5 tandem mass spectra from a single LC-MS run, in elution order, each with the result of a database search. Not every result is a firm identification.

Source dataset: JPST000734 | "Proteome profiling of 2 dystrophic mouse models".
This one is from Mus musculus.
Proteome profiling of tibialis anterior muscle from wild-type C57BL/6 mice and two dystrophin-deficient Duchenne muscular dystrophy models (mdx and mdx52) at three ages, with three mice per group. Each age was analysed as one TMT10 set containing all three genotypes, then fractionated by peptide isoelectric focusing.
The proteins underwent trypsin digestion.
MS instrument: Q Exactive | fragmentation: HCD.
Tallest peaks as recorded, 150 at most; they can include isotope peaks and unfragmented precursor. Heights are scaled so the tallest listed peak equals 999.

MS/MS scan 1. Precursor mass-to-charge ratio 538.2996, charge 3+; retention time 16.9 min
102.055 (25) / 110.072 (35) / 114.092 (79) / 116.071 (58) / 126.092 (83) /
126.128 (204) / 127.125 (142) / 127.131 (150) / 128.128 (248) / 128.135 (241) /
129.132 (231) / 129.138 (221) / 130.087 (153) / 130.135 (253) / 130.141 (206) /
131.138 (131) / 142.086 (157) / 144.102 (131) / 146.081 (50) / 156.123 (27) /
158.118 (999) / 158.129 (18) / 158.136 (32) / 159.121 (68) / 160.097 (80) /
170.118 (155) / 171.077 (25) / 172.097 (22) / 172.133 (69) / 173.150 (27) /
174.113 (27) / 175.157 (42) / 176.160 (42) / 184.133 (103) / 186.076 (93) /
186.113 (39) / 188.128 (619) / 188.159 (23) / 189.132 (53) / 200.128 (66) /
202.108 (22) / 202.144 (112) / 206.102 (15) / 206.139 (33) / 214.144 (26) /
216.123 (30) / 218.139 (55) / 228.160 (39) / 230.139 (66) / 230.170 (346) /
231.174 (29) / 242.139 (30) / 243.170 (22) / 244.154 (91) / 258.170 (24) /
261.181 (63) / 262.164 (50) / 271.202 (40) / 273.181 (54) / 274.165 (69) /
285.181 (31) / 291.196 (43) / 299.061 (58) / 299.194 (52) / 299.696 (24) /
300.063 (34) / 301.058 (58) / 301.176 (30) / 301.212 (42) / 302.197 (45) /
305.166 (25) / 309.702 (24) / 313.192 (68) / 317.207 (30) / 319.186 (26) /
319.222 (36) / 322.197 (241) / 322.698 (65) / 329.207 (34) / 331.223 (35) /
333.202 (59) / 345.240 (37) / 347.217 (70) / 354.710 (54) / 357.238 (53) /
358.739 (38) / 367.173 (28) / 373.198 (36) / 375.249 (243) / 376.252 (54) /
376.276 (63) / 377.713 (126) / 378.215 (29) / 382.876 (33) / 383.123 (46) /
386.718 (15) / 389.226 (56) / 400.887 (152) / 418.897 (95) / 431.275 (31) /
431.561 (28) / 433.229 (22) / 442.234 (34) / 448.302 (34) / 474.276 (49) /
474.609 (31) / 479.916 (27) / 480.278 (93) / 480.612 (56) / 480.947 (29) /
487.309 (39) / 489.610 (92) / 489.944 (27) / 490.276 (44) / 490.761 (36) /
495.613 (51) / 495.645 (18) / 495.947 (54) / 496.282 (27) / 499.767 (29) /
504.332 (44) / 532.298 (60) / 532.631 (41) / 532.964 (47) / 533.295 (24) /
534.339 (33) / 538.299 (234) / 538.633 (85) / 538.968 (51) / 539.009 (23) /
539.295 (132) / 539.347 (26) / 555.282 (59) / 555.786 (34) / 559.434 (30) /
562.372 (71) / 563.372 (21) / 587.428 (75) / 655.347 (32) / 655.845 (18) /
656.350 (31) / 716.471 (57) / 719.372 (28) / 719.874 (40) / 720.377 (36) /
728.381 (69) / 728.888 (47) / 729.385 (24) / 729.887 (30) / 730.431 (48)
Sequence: [+229.1629]-K[+229.1629]EEPEK[+229.1629]Q with a calcium ion in place of two protons (+37.947 Da) (unlocalised)
Estimated confidence: 0.30
Other candidates: n/a
Fragment matches:
imm. E 102.055
tag reporter 126.128
tag reporter 127.125
tag reporter 127.131
tag reporter 128.128
tag reporter 128.135
tag reporter 129.132
tag reporter 129.138
tag reporter 130.135
tag reporter 130.141
tag reporter 131.138
tag ion 230.170
tag ion iso1 231.174
y2-NH3^2 244.154
b2^2 358.739
b3-H2O^2 433.229
b3^2 442.234
y2-NH3 487.309
b4^2 490.761
y2 504.332
precursor-H2O^3 532.298
precursor-H2O^3 iso1 532.631
precursor-H2O^3 iso2 532.964
precursor-H2O^3 iso3 533.295
precursor^3 538.299
precursor^3 iso1 538.633
precursor^3 iso2 538.968
b5^2 555.282
b5^2 iso1 555.786
a1 559.434
b1 587.428
b2 716.471
y4 730.431

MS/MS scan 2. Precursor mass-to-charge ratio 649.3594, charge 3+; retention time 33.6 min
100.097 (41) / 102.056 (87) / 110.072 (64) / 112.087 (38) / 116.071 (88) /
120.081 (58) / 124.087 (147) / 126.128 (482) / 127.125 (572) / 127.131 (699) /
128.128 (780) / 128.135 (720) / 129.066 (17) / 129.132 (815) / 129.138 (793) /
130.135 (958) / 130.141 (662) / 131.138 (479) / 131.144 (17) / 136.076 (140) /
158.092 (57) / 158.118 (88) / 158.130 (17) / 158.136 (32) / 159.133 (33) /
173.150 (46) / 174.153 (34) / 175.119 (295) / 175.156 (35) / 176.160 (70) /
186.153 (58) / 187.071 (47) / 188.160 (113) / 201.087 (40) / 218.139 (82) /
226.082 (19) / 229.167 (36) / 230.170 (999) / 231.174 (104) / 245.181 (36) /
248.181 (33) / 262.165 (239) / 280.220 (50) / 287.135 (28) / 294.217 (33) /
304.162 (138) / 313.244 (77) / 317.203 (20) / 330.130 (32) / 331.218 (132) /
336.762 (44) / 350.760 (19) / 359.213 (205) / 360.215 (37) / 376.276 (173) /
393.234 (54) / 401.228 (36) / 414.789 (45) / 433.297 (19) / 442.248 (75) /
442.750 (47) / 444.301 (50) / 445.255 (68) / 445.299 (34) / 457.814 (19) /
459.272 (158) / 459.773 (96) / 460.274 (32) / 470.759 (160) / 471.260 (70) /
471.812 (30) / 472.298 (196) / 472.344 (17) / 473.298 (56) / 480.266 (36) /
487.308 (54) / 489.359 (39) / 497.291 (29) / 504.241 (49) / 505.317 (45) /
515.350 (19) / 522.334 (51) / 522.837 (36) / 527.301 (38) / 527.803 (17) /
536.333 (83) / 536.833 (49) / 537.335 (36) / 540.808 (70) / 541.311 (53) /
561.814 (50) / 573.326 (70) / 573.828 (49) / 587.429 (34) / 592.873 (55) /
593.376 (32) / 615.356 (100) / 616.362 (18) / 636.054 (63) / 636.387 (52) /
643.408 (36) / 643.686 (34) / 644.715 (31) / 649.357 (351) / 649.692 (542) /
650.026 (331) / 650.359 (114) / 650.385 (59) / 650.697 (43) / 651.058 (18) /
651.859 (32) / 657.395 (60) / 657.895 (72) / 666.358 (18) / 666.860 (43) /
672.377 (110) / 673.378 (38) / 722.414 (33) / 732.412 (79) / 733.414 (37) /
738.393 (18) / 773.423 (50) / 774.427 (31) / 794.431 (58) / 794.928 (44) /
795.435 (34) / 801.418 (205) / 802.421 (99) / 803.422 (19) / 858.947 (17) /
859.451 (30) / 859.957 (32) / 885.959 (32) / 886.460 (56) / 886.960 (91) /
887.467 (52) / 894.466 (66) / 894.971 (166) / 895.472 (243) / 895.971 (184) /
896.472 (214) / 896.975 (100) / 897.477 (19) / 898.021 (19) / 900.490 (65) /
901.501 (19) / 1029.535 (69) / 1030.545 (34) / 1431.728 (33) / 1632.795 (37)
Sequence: [+229.1629]-ELE[+14.0157]GEVENE[+14.0157]QK[+229.1629]R
Estimated confidence: 0.85
Other candidates: [+229.1629]-ELE[+14.0157]GEVE[+14.0157]NEQK[+229.1629]R [0.05]
The doubt is over which residue is modified.
Fragment matches (top candidate):
imm. E 102.056
imm. R-NH3 112.087
tag reporter 126.128
tag reporter 127.125
tag reporter 127.131
tag reporter 128.128
tag reporter 128.135
tag reporter 129.132
tag reporter 129.138
tag reporter 130.135
tag reporter 130.141
tag reporter 131.138
tag reporter 131.144
y1-NH3 158.092
y1 175.119
tag ion 230.170
tag ion iso1 231.174
internal E[+14.0157]GE 330.130
a1 331.218
b1 359.213
b1 iso1 360.215
a2 444.301
y5^2 459.272
y5^2 iso1 459.773
y5^2 iso2 460.274
b2 472.298
b2 iso1 473.298
y2-NH3 515.350
y7^2 573.326
y7^2 iso1 573.828
b3 615.356
b3 iso1 616.362
y3-NH3 643.408
precursor-NH3^3 643.686
precursor^3 649.357
precursor^3 iso1 649.692
precursor^3 iso2 650.026
precursor^3 iso3 650.359
y9^2 666.358
b4 672.377
b4 iso1 673.378
a5 773.423
a5 iso1 774.427
y11^2 794.431
y11^2 iso1 794.928
y11^2 iso2 795.435
b5 801.418
b5 iso1 802.421
b5 iso2 803.422
b6 900.490
b6 iso1 901.501
b7 1029.535
b7 iso1 1030.545

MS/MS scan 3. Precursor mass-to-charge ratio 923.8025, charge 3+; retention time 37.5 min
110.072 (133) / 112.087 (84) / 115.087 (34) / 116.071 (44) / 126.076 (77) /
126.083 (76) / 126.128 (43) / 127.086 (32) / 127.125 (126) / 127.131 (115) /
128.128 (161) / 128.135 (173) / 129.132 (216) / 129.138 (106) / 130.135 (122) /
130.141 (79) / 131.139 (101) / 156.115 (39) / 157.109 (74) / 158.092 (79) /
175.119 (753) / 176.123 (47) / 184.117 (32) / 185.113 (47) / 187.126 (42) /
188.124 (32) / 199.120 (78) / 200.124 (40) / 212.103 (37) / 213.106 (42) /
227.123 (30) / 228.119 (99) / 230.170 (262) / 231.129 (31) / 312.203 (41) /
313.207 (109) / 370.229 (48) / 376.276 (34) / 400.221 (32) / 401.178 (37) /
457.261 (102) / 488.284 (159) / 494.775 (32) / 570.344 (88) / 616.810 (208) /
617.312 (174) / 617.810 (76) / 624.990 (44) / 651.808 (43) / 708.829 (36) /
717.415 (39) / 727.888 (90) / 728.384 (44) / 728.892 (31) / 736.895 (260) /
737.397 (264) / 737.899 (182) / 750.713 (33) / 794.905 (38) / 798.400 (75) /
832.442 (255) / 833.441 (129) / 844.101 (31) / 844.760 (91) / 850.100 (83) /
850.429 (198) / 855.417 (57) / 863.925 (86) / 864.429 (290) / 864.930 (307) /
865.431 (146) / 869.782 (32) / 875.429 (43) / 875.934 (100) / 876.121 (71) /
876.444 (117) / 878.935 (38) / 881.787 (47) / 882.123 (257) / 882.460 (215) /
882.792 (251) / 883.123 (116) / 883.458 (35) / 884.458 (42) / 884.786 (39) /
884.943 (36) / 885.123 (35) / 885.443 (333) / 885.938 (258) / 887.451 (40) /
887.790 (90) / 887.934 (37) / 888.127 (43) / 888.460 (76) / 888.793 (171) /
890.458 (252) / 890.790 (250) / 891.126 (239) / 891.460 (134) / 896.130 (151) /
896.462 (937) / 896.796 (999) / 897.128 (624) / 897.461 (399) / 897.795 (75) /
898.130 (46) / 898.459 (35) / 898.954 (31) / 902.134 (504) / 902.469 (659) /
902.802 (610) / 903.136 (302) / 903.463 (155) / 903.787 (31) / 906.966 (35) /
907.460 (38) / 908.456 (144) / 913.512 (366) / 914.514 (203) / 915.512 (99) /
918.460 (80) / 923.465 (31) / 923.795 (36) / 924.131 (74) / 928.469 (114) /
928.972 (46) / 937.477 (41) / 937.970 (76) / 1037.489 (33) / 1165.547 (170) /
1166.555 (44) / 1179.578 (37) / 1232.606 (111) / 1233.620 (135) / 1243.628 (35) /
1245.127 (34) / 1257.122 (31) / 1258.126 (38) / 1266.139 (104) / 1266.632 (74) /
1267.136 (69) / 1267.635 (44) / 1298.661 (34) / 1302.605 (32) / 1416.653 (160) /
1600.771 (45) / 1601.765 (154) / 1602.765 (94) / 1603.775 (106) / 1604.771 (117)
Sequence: [+229.1629]-M[+15.9949]GSIFDREDQTSSRPGSLAALER at M+1
Estimated confidence: 0.90
Other candidates: n/a
Fragment matches:
imm. R-NH3 112.087
tag reporter 126.128
tag reporter 127.125
tag reporter 127.131
tag reporter 128.128
tag reporter 128.135
tag reporter 129.132
tag reporter 129.138
tag reporter 130.135
tag reporter 130.141
tag reporter 131.139
y1-H2O 157.109
y1-NH3 158.092
y1 175.119
y1 iso1 176.123
tag ion 230.170
b2-CH4SO 370.229
y3-NH3 400.221
internal DRE 401.178
y9^2 457.261
y4 488.284
b4-CH4SO 570.344
b5-CH4SO 717.415
y14-H2O^2 727.888
y14-H2O^2 iso1 728.384
y14^2 736.895
y14^2 iso1 737.397
y14^2 iso2 737.899
b6-CH4SO 832.442
b6-CH4SO iso1 833.441
precursor-CH4SO^3 902.134
precursor-CH4SO^3 iso1 902.469
precursor-CH4SO^3 iso2 902.802
precursor-CH4SO^3 iso3 903.136
y9 913.512
y9 iso1 914.514
y9 iso2 915.512
precursor^3 923.465
precursor^3 iso1 923.795
precursor^3 iso2 924.131
y17-NH3^2 928.469
y17-NH3^2 iso1 928.972
b9-CH4SO 1232.606
b9-CH4SO iso1 1233.620

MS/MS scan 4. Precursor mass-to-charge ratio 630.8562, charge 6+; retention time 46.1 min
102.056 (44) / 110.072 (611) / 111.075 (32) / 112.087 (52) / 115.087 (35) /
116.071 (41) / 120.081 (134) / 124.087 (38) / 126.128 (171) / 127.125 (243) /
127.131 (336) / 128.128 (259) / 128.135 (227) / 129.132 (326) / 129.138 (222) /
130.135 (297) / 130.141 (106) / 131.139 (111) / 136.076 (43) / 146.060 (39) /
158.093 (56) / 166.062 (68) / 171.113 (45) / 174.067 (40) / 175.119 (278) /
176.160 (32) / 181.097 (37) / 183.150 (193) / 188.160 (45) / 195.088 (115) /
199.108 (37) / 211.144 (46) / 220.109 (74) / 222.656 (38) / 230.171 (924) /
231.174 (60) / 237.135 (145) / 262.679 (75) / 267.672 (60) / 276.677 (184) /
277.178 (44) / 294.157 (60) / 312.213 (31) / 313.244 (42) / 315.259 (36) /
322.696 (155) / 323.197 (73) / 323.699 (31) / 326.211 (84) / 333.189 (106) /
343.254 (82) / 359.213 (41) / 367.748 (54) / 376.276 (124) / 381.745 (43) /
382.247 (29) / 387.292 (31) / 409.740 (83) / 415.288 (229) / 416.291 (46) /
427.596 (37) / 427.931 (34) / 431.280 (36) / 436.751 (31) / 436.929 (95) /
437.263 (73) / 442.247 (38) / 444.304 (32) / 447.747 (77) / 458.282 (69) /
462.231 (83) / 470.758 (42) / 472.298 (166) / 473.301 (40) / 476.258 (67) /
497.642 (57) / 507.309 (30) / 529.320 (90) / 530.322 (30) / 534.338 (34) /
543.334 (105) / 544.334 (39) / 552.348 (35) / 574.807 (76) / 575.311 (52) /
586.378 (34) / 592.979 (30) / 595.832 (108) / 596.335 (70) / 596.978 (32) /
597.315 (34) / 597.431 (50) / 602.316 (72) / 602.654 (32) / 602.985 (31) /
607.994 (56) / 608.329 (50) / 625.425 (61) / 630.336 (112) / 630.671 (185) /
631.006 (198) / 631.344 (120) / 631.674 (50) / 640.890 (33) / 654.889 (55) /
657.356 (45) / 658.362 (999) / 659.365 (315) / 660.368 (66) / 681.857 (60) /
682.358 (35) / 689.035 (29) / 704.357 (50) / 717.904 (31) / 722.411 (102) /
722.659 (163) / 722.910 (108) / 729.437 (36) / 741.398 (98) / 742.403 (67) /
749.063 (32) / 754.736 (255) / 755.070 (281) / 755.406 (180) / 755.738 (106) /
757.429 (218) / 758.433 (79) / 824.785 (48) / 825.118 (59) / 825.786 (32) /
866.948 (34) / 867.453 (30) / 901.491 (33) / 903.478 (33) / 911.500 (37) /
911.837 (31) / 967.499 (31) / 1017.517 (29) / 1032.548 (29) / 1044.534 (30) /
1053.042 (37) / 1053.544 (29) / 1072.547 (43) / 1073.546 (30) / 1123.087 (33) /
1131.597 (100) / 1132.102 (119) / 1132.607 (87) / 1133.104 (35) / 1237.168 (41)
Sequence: [+229.1629]-LEADVHGK[+229.1629]PLPTIEW[+3.9949]LRGDK[+229.1629]EIEESAR
Estimated confidence: 0.80
Other candidates: n/a
Fragment matches:
imm. E 102.056
imm. H 110.072
imm. H iso1 111.075
imm. R-NH3 112.087
tag reporter 126.128
tag reporter 127.125
tag reporter 127.131
tag reporter 128.128
tag reporter 128.135
tag reporter 129.132
tag reporter 129.138
tag reporter 130.135
tag reporter 130.141
tag reporter 131.139
y1-NH3 158.093
internal PT-CO 171.113
y1 175.119
internal PT-H2O 181.097
internal PL-CO 183.150
internal HG 195.088
internal PT 199.108
internal PL 211.144
tag ion 230.171
tag ion iso1 231.174
internal VH 237.135
internal VHG 294.157
a1 315.259
y3 333.189
b1 343.254
internal GK[+229.1629]-CO 387.292
internal GK[+229.1629] 415.288
internal GK[+229.1629] iso1 416.291
b8^3 436.929
b8^3 iso1 437.263
a2 444.304
b6^2 447.747
y4 462.231
b2 472.298
b2 iso1 473.301
b7^2 476.258
b3 543.334
b3 iso1 544.334
internal HGK[+229.1629] 552.348
y8^2 595.832
y8^2 iso1 596.335
y13^3 607.994
y13^3 iso1 608.329
internal GK[+229.1629]PL 625.425
b8^2 654.889
b4 658.362
b4 iso1 659.365
b4 iso2 660.368
y10^2 681.857
y10^2 iso1 682.358
y6 704.357
a5 729.437
y17^3 754.736
y17^3 iso1 755.070
y17^3 iso2 755.406
y17^3 iso3 755.738
b5 757.429
b5 iso1 758.433
y19^3 824.785
y19^3 iso1 825.118
y14-NH3^2 967.499
y15^2 1032.548
y17-NH3^2 1123.087
y17^2 1131.597
y17^2 iso1 1132.102
y17^2 iso2 1132.607
y17^2 iso3 1133.104

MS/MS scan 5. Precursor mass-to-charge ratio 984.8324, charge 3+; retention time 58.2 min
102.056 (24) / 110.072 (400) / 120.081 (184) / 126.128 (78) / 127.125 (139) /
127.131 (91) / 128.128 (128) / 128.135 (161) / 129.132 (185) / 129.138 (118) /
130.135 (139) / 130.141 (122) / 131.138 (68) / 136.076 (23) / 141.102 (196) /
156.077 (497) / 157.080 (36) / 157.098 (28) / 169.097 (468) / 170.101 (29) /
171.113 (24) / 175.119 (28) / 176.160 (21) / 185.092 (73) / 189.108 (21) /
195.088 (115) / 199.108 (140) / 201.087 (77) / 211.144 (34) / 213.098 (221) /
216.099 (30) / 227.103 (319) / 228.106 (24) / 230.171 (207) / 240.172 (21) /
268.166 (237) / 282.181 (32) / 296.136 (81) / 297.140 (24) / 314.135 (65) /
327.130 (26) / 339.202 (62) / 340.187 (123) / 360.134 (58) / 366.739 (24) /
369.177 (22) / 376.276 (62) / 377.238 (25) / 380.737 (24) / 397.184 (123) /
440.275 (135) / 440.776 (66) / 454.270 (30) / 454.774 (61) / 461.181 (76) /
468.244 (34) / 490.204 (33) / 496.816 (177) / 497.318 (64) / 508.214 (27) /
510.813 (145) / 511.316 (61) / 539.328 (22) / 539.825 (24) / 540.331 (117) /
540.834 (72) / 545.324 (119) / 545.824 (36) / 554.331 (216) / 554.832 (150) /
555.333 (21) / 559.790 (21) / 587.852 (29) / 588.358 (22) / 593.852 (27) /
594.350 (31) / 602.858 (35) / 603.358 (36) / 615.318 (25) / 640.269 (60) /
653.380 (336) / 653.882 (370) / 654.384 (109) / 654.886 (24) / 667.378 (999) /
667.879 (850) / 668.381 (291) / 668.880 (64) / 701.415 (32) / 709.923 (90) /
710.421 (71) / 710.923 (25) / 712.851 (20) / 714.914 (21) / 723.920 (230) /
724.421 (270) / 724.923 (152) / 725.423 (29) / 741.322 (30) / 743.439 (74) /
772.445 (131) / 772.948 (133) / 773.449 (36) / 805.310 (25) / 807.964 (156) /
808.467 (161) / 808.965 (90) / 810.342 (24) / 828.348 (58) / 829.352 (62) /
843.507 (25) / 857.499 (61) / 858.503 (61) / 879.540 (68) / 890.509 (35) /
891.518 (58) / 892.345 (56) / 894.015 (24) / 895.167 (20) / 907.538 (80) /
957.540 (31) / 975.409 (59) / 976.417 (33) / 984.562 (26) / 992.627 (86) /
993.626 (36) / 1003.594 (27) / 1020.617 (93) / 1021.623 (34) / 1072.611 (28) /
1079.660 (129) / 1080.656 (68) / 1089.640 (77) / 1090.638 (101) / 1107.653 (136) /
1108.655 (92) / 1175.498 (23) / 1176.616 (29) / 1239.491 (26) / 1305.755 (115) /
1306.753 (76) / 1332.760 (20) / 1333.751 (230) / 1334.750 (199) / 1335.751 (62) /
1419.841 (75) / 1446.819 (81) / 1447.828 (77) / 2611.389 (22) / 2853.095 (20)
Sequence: [+229.1629]-FRLNFLSPELPAVAEFSTNETM[+15.9949]GH
Estimated confidence: 0.99
Other candidates: n/a
Fragment matches:
imm. E 102.056
imm. H 110.072
imm. F 120.081
tag reporter 126.128
tag reporter 127.125
tag reporter 127.131
tag reporter 128.128
tag reporter 128.135
tag reporter 129.132
tag reporter 129.138
tag reporter 130.135
tag reporter 130.141
tag reporter 131.138
internal PA-CO 141.102
y1 156.077
y1 iso1 157.080
internal SP-CO 157.098
internal PA 169.097
internal PA iso1 170.101
internal AV 171.113
internal SP 185.092
y2-H2O 195.088
internal PE-CO 199.108
internal AE 201.087
internal LP 211.144
y2 213.098
internal TN 216.099
internal PE 227.103
internal PE iso1 228.106
tag ion 230.171
internal PAV 268.166
internal LPA 282.181
y3-CH4SO 296.136
y3-CH4SO iso1 297.140
internal SPE 314.135
internal PAVA 339.202
internal PEL 340.187
y3 360.134
b1 377.238
b4^2 380.737
y4-CH4SO 397.184
b5^2 454.270
y4 461.181
internal PAVAE 468.244
b6^2 510.813
b6^2 iso1 511.316
b7-H2O^2 545.324
b7-H2O^2 iso1 545.824
b7^2 554.331
b7^2 iso1 554.832
b7^2 iso2 555.333
b8-H2O^2 593.852
b8-NH3^2 594.350
b8^2 602.858
b8^2 iso1 603.358
internal PAVAEF 615.318
y6-CH4SO 640.269
b9^2 667.378
b9^2 iso1 667.879
b9^2 iso2 668.381
b9^2 iso3 668.880
b10-H2O^2 714.914
b10^2 723.920
b10^2 iso1 724.421
b10^2 iso2 724.923
b10^2 iso3 725.423
y7-CH4SO 741.322
b4-NH3 743.439
b11^2 772.445
b11^2 iso1 772.948
b11^2 iso2 773.449
y7 805.310
b12^2 807.964
b12^2 iso1 808.467
b12^2 iso2 808.965
y8-CH4SO 828.348
y8-CH4SO iso1 829.352
b13^2 857.499
a5 879.540
b5-NH3 890.509
y8 892.345
b5 907.538
b15^2 957.540
a6 992.627
a6 iso1 993.626
b6-NH3 1003.594
b6 1020.617
b6 iso1 1021.623
a7 1079.660
a7 iso1 1080.656
b7-H2O 1089.640
b7-H2O iso1 1090.638
b7 1107.653
b7 iso1 1108.655
y11-CH4SO 1175.498
y11 1239.491
a9 1305.755
a9 iso1 1306.753
b9 1333.751
b9 iso1 1334.750
b9 iso2 1335.751
b10 1446.819
b10 iso1 1447.828